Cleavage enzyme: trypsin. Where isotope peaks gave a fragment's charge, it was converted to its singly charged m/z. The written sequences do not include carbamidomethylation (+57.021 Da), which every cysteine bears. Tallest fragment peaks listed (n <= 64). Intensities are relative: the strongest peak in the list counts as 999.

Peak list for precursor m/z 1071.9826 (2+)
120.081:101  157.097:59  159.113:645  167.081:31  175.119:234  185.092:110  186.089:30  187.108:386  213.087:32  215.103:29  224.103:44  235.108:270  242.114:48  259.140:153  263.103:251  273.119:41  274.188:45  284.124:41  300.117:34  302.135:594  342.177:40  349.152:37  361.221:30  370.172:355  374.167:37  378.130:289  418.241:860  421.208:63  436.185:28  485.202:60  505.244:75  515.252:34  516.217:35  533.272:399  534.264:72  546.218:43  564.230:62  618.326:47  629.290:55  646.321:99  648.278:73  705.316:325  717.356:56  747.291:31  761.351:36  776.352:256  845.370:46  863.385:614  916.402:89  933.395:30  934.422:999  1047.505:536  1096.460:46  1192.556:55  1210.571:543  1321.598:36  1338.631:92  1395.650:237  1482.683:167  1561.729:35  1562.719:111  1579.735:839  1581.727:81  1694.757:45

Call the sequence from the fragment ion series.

The 2+ precursor ion, m/z 1071.9826, has neutral mass 2141.951 Da.

y series, read from the C-terminus, starting from water plus a proton (19.018):
y1 175.119: +156.101 = R
y2 274.188: +99.069 = V
y3 361.221: +87.033 = S
y4 418.241: +57.020 = G
y5 533.272: +115.031 = D
y7 705.316: +172.044 = tentatively D + G, order unknown
y8 776.352: +71.036 = A
y9 863.385: +87.033 = S
y10 934.422: +71.037 = A
y11 1047.505: +113.083 = L/I
y12 1210.571: +163.066 = Y
y13 1338.631: +128.060 = Q
y14 1395.650: +57.019 = G
y15 1482.683: +87.033 = S
y16 1579.735: +97.052 = P
y17 1694.757: +115.022 = D
MH+ - last y ion: 448.20 = a gap, not read here

Beginning at a proton (1.007), read the b ions from the N-terminus:
b2 187.108: +186.101 = tentatively S + V, order unknown
b3 302.135: +115.027 = D
b5 564.230: +262.095 = tentatively D + F, or M + M, order unknown
b 933.395: +369.165 = a gap, not read here
b 1096.460: +163.065 = Y

Joining the ladders at b 302.135 and y 1694.757: 147.07 = F

That gives <gap 186.101>DFDPSGQYLASA<gap 172.044>DGSVR; these steps do not settle the rest. Leu and Ile weigh the same, so both are written L.

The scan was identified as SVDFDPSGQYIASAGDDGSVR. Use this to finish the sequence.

186.101 Da is SV, whose residues add up to 186.100.
172.044 Da is GD, whose residues add up to 172.048.
Peptide mass: 2141.950 Da (calculated).

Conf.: high
Explained peaks: 175.119 y1, 274.188 y2, 361.221 y3, 418.241 y4, 533.272 y5, 705.316 y7, 776.352 y8, 863.385 y9, 934.422 y10, 1047.505 y11, 1210.571 y12, 1338.631 y13, 1395.650 y14, 1482.683 y15, 1579.735 y16, 1694.757 y17, 187.108 b2, 302.135 b3, 564.230 b5, 933.395 b9, 1096.460 b10, 845.370 y9-H2O, 1321.598 y13-NH3, 1561.729 y16-H2O, 1562.719 y16-NH3, 284.124 b3-H2O, 546.218 b5-H2O, 159.113 a2, 157.097 int PS-CO, 167.081 int PS-H2O, 185.092 int PS, 186.089 int GQ, 213.087 int DP, 215.103 int VD, 224.103 int PSG-H2O, 235.108 int DF-CO, 242.114 int PSG, 263.103 int DF, 273.119 int SGQ, 300.117 int DPS, 349.152 int GQY, 370.172 int PSGQ, 378.130 int DFD, 436.185 int SGQY, 646.321 int PSGQYI, 120.081 imm F